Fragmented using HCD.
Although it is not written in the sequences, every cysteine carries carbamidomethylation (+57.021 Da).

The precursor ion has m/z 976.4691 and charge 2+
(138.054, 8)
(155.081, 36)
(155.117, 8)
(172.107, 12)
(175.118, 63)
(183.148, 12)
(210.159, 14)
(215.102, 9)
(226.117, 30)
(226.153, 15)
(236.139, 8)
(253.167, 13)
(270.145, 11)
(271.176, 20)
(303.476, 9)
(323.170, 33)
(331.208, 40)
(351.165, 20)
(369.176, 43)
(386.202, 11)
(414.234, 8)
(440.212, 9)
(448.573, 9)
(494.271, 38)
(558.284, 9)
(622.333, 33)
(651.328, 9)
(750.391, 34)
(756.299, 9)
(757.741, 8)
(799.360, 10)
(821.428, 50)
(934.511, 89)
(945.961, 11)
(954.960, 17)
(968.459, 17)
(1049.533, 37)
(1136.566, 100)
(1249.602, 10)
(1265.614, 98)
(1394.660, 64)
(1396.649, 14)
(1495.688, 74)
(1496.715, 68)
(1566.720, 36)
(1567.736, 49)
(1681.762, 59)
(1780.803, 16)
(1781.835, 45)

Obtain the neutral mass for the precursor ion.
A neutral mass of 1950.924 Da follows from (m/z − 1.00728) × 2.

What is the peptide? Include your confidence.
(carb)-KVDATEESDLAQQYGVR
ID confidence: secure, 99%

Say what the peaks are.
b1 at 172.107 | y1 at 175.118 | int(VD) at 215.102 | b2-H2O at 253.167 | b2 at 271.176 | y3 at 331.208 | b3-NH3 at 369.176 | b3 at 386.202 | b4-NH3 at 440.212 | y4 at 494.271 | b5 at 558.284 | y5 at 622.333 | y6 at 750.391 | b7-NH3 at 799.360 | y7 at 821.428 | y8 at 934.511 | y9 at 1049.533 | y10 at 1136.566 | y11 at 1265.614 | y12 at 1394.660 | y13 at 1495.688 | y14 at 1566.720 | y14+i at 1567.736 | y15 at 1681.762 | y16 at 1780.803

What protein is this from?
Protein disulfide-isomerase (P4HB, P07237), residues 81 to 97.

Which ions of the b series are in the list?
b1, b2, b3 and b5.

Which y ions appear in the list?
y1, y3, y4, y5, y6, y7, y8, y9, y10, y11, y12, y13, y14, y15 and y16.